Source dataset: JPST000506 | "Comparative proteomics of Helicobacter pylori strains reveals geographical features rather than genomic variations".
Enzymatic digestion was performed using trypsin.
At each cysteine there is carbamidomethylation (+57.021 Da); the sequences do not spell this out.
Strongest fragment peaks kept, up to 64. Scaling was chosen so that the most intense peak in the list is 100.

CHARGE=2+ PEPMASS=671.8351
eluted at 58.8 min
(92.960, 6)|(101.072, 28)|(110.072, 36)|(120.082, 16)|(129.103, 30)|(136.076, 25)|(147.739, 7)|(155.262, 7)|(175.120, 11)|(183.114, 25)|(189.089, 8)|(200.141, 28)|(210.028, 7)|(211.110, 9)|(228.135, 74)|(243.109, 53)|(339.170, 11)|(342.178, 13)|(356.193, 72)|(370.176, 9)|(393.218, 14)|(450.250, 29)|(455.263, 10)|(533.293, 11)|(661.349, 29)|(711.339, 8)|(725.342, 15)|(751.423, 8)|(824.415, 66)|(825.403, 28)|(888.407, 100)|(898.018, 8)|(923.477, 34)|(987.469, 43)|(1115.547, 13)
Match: INQVYQM(+15.99)GFAR
Chance of being right: 99%
Modifications: oxidation on M7
Elemental formula: C59H91N17O17S
Calculated mass: 1341.6500 Da
Error: +4.2 ppm
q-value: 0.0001
Protein's organism: Helicobacter pylori
Neutral mass: 1341.656 Da
Stretches of unproven order: I1-N2, Q6-M7, G8-A10
Annotation:
101.072	Q immonium
120.082	F immonium
136.076	Y immonium
175.120	y1+
200.141	a2+
211.110	b2-NH3+
228.135	b2+
243.109	int(NQ)
339.170	b3-NH3+
342.178	int(NQV)
356.193	b3+
450.250	y4+
455.263	b4+
725.342	y6+
888.407	y7+
923.477	y8-CH4SO+
987.469	y8+
1115.547	y9+